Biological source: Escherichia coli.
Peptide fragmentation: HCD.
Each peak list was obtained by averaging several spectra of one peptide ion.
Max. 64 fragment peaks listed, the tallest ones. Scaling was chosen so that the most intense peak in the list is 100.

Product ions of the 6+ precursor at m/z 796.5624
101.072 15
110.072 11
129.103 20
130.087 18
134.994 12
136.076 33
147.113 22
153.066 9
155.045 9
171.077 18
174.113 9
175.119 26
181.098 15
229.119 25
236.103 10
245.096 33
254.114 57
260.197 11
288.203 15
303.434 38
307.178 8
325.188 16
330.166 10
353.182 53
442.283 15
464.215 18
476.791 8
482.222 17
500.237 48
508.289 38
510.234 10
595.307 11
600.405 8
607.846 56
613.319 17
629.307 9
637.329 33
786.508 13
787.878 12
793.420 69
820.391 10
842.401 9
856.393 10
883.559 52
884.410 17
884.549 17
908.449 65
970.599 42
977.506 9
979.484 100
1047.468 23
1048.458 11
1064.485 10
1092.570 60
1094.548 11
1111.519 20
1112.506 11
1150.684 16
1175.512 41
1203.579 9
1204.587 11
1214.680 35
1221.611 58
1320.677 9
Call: EVDFFSIGTNDLTQYTLAVDRGNDM[Oxidation]ISHLYQPM[Oxidation]SPSVLNLIK
Confidence: tentative
Other possibilities: -
Peak identities: y11^2 607.85, y8 883.56, y9 970.60, y11 1214.68, Y immonium 136.08, b2 229.12, y1 147.11, y1-H2O 129.10, y1-NH3 130.09, y8 13C 884.55, y11-CH4SO 1150.68, y8^2 442.28, Q immonium 101.07, y7 786.51, H immonium 110.07, y2 260.20, internal DLT 330.17, b7-H2O 820.39, y5 600.41, y9-H2O^2 476.79